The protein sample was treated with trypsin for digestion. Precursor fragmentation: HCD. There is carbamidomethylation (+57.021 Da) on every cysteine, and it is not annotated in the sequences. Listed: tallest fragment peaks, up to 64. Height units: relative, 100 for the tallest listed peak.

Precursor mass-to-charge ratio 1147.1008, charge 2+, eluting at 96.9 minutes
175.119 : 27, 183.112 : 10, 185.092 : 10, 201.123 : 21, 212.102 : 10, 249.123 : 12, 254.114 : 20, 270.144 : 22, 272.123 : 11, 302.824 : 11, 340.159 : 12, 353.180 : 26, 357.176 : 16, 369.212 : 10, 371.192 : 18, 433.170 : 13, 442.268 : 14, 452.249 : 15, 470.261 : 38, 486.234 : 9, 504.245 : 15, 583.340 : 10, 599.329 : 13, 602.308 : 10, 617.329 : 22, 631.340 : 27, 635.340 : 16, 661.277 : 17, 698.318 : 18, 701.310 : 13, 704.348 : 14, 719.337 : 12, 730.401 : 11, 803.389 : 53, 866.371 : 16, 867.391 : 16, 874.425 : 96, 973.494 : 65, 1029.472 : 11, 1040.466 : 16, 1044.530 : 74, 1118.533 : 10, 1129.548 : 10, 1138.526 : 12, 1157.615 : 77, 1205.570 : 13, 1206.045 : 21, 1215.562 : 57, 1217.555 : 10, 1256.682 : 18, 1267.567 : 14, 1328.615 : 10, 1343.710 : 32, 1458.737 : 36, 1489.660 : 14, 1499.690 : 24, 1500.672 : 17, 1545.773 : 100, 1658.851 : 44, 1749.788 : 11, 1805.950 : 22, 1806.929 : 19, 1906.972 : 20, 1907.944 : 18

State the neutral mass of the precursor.
In daltons, 2292.187, from (m/z − 1.00728) × 2.

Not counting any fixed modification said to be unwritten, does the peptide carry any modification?
No modifications to list.

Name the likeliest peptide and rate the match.
ISSVTFLSDSVLAVAGDEEVVR
Estimated confidence: 99%

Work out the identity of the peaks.
1545.77 -> y15 | 874.43 -> y8 | 1157.62 -> y11 | 1044.53 -> y10 | 973.49 -> y9 | 803.39 -> y7 | 1658.85 -> y16 | 470.26 -> b5-H2O | 1458.74 -> y14 | 1343.71 -> y13 | 631.34 -> y5 | 175.12 -> y1 | 617.33 -> b6-H2O | 270.14 -> b3-H2O | 201.12 -> b2 | 1906.97 -> y18 | 1256.68 -> y12 | 635.34 -> b6 | 249.12 -> internal TF | 183.11 -> b2-H2O | 369.21 -> b4-H2O

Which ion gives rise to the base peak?
m/z 1545.773: y15, the last 15 residues (SDSVLAVAGDEEVVR), charge 1+.